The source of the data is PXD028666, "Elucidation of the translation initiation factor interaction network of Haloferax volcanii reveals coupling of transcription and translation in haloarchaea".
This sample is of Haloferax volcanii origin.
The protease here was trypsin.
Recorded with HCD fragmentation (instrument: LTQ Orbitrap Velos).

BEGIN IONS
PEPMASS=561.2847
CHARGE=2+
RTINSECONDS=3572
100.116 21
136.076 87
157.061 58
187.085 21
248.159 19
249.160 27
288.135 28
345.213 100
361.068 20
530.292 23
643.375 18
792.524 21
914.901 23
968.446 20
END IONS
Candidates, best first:
- EWYLGQPTK	0.99
PTMs: none
Elemental formula: C53H76N12O15
Monoisotopic mass: 1120.5553 Da
Precursor mass error: -0.4 ppm
Matched intensity: 57%
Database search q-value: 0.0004
Measured neutral mass: 1120.555 Da
What each peak is: {"Imm-Y": 136.076, "y2": 248.159, "a2": 288.135, "y3": 345.213, "y5": 530.292, "y6": 643.375}